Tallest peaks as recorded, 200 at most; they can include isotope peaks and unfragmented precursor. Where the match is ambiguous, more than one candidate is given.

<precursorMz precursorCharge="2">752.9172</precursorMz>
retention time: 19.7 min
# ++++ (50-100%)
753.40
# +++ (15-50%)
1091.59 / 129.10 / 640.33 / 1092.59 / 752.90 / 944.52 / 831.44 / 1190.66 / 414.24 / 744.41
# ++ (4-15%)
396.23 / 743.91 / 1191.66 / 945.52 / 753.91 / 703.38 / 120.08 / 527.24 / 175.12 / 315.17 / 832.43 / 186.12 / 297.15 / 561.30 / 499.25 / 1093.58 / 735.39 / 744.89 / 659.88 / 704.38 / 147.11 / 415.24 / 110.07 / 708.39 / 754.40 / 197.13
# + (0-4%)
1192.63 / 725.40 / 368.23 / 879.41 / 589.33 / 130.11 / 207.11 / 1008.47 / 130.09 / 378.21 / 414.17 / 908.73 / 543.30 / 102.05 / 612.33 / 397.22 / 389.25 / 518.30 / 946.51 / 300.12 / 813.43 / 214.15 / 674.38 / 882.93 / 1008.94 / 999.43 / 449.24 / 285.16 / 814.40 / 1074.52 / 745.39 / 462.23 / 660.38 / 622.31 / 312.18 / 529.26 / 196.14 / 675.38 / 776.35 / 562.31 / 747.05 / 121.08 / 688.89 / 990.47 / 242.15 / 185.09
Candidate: EGKVFLQNAETIR [firm, 99%]
Modified residues: none
Precursor mass error: +10.2 ppm
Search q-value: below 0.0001
Protein: 3-dehydroquinate synthase II family protein (C3Y92_17725, A0A4P6HQJ3)
Location: 270-282
Precursor neutral mass: 1503.820 Da
Assigned peaks:
102.05  a1
120.08  immonium F
121.08  immonium F M+1
175.12  y1
186.12  internal GK
214.15  internal LQ-28
242.15  internal LQ
297.15  b3-18
315.17  b3
389.25  y3
396.23  b4-18
414.24  b4
415.24  b4 M+1
518.30  y4
543.30  b5-18
561.30  b5
562.31  b5 M+1
589.33  y5
659.88  y11^2
660.38  y11^2 M+1
674.38  b6
675.38  b6 M+1
703.38  y6
704.38  y6 M+1
743.91  precursor-18^2
744.41  precursor-17^2
813.43  y7-18
814.40  y7-17
831.44  y7
944.52  y8
945.52  y8 M+1
1091.59  y9
1092.59  y9 M+1
1190.66  y10
1191.66  y10 M+1

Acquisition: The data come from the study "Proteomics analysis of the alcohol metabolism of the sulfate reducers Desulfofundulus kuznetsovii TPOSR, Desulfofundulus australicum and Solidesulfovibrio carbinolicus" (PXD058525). Conditions of this sample: material: cells; genotype: wild type; treatment: electron donor: ethanol; dose: 20 mM; medium: sulfate basal medium with cobalt and vitamin B12; time: mid-exponential phase. Protease for the digest: trypsin. Instrument and fragmentation method: Orbitrap Exploris 480, HCD.